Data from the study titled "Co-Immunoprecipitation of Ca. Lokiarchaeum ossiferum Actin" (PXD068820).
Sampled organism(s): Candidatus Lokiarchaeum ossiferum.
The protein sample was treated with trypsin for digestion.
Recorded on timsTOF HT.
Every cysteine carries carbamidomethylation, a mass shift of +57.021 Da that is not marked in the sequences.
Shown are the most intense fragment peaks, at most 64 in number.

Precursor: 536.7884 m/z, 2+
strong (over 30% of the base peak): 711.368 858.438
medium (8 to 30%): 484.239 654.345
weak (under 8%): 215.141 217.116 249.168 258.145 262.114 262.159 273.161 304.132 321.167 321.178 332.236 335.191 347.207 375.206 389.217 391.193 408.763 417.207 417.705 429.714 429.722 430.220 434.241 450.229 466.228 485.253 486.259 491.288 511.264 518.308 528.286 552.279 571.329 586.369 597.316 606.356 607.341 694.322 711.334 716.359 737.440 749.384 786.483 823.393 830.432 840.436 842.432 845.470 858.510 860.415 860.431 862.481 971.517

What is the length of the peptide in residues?
It contains 10 residues.

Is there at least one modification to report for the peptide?
No, none to report.

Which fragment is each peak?
858.438 -> y8; 711.368 -> y7; 654.345 -> y6; 484.239 -> y4; 321.178 -> y3; 466.228 -> y4-H2O; 429.722 -> y8^2; 971.517 -> y9; 597.316 -> y5; 215.141 -> b2; 217.116 -> y2-NH3; 840.436 -> y8-H2O; 486.259 -> y9^2; 571.329 -> b6-H2O

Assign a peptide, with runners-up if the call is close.
TLFGGIYSSK 99%